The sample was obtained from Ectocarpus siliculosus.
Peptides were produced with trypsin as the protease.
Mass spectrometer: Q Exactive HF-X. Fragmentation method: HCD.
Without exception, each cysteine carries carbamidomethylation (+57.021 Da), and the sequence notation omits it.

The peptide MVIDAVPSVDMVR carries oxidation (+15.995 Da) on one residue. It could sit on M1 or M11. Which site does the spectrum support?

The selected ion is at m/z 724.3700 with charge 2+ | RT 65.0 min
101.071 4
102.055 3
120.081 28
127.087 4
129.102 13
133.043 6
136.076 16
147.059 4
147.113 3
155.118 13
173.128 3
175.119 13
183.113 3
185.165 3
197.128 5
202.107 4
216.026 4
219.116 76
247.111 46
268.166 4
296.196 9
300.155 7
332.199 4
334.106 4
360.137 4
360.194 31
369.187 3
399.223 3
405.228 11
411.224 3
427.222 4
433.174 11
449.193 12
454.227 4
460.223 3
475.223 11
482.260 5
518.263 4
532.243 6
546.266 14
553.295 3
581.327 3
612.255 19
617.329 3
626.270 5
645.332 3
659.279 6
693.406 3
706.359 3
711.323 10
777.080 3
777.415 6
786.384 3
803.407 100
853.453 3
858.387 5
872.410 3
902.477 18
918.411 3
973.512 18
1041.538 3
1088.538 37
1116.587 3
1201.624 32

For b2 at 247.111, y7 at 803.407 and y10 at 1088.538, M1 gives a match and placement on M11 gives none. The modification is located at M1, i.e. M[+15.9949]VIDAVPSVDMVR.

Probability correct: 99%
Labelled peaks:
175.119,y1
405.228,y3
706.359,y6
803.407,y7
902.477,y8
973.512,y9
1088.538,y10
1201.624,y11
247.111,b2
360.194,b3
475.223,b4
645.332,b6
786.384,y7-NH3
183.113,b2-CH4SO
296.196,b3-CH4SO
411.224,b4-CH4SO
482.260,b5-CH4SO
581.327,b6-CH4SO
219.116,a2
332.199,a3
617.329,a6
197.128,internal-VP
268.166,internal-AVP
300.155,internal-IDA
399.223,internal-VIDA
433.174,internal-SVDM